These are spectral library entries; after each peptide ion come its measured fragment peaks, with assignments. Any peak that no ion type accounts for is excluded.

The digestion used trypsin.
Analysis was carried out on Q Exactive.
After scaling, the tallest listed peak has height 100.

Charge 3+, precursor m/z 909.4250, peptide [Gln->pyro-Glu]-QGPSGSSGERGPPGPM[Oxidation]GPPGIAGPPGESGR
m_z:127.09 relInt:91 annotation:GP-CO internal
m_z:155.08 relInt:67 annotation:GP internal
m_z:175.12 relInt:20 annotation:y1
m_z:242.11 relInt:11 annotation:GPS internal
m_z:245.10 relInt:14 annotation:PM[Oxidation] internal
m_z:252.13 relInt:23 annotation:GPP internal
m_z:266.11 relInt:16 annotation:b3
m_z:301.65 relInt:11 annotation:y6 2+
m_z:302.12 relInt:10 annotation:GPM[Oxidation] internal
m_z:309.16 relInt:11 annotation:GPPG internal
m_z:319.17 relInt:38 annotation:y3
m_z:325.15 relInt:20 annotation:a4
m_z:335.13 relInt:35 annotation:b4-H2O
m_z:350.17 relInt:21 annotation:y7 2+
m_z:353.15 relInt:14 annotation:b4
m_z:365.22 relInt:13 annotation:PPGI internal
m_z:392.16 relInt:94 annotation:b5-H2O
m_z:410.17 relInt:33 annotation:b5
m_z:436.26 relInt:11 annotation:PPGIA internal
m_z:505.24 relInt:17 annotation:y5
m_z:547.78 relInt:12 annotation:y12 2+
m_z:596.31 relInt:49 annotation:y13 2+
m_z:602.29 relInt:35 annotation:y6
m_z:682.31 relInt:11 annotation:y7-NH3
m_z:699.34 relInt:55 annotation:y7
m_z:739.34 relInt:9 annotation:y8-NH3
m_z:756.36 relInt:100 annotation:y8
m_z:827.40 relInt:95 annotation:y9
m_z:997.51 relInt:24 annotation:y11
m_z:1094.56 relInt:74 annotation:y12
m_z:1191.61 relInt:32 annotation:y13
m_z:1206.55 relInt:10 annotation:a14
m_z:1234.54 relInt:36 annotation:b14
m_z:1248.63 relInt:27 annotation:y14
m_z:1471.65 relInt:13 annotation:b17-CH4SO
m_z:1478.63 relInt:10 annotation:b16
m_z:1535.65 relInt:17 annotation:b17
ID confidence: 0.98